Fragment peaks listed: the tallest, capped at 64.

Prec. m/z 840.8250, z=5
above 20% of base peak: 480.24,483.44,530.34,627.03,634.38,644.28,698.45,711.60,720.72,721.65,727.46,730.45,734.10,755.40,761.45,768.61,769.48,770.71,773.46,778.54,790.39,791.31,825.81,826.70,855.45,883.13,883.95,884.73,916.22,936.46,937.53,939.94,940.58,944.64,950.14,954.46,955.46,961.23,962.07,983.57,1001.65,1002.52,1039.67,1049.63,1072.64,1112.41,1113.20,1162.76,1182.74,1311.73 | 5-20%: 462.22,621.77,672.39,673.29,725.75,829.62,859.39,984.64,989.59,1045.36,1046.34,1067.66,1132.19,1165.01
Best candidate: EVGGHPLTYLDSANTSQKPQVVIDAIAEHYGQHNANVAR - 90%
Modified residues: none
Monoisotopic mass: 4199.0784 Da
Mass error: +2.4 ppm
Share of listed intensity explained: 29%
Backbone bonds with an ion: 14 of 38
Measured neutral mass: 4199.089 Da
Labelled peaks: [(462.22, "b5-H2O+"), (480.24, "b5+"), (530.34, "y5+"), (644.28, "y6+"), (672.39, "b7-H2O+"), (698.45, "y12++"), (734.10, "y13++"), (773.46, "b8-H2O+"), (778.54, "b15++"), (790.39, "y14++"), (791.31, "b8+"), (939.94, "y17++"), (950.14, "b18++"), (954.46, "b9+"), (989.59, "y18++ or b19-H2O++"), (1045.36, "y29+++"), (1049.63, "b10-H2O+"), (1067.66, "b10+"), (1112.41, "b21++"), (1182.74, "b11+")]

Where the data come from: The sample comes from Cutibacterium granulosum DSM 20700. The peptides come from proteins digested with trypsin. Spectra from Orbitrap Fusion Lumos, fragmentation method CID. Fragments were measured at unit resolution, so match them within 0.5 m/z.